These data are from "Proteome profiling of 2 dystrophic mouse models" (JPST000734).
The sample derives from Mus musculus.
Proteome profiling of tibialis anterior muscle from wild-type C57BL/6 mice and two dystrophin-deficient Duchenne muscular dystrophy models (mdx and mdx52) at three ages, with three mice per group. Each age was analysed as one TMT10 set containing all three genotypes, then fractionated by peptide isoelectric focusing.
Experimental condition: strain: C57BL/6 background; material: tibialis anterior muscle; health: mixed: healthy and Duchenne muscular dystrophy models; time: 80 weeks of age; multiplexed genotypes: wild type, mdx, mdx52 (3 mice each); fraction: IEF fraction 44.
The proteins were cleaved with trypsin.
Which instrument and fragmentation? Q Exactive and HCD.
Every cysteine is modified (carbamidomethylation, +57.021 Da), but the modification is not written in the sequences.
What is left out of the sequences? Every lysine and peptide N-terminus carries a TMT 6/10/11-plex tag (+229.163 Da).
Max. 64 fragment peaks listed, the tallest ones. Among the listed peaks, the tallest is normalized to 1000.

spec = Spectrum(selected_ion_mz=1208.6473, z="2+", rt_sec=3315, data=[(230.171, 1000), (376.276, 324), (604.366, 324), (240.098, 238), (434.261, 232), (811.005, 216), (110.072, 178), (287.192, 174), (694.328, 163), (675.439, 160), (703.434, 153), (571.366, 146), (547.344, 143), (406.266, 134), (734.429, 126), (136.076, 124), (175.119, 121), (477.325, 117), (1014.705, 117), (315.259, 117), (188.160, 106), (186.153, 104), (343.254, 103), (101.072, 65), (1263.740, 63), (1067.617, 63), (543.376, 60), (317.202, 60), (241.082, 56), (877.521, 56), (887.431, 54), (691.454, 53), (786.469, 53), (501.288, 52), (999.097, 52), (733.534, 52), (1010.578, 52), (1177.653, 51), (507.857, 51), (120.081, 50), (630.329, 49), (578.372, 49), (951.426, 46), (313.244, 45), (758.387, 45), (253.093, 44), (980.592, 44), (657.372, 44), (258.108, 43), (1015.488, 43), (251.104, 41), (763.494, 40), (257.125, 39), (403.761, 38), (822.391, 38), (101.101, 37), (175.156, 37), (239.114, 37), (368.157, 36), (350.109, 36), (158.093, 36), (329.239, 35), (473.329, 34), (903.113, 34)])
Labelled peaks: [(120.081, "Imm-F"), (136.076, "Imm-Y"), (230.171, "whole tag"), (287.192, "b1+"), (376.276, "y1+"), (406.266, "a2+"), (434.261, "b2+"), (477.325, "y2+"), (547.344, "b3+"), (578.372, "y3+"), (604.366, "b4+"), (675.439, "a5+"), (691.454, "y4+"), (703.434, "b5+"), (786.469, "b6-CH4SO+"), (877.521, "y6+")]
Candidates, best first:
1) GFLGVM[Oxidation]PAYSAAEDALTTK (confidence 99%)
PTMs: oxidation on M6
Elemental formula: C103[13C]8H176N22[15N]2O33S
Monoisotopic mass: 2415.2761 Da
Precursor mass error: +1.6 ppm
Backbone bonds with an ion: 10 of 18
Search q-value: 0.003
Protein's organism: Mus musculus
Measured neutral mass: 2415.280 Da
Stretches of unproven order: M6-E13, D14-A15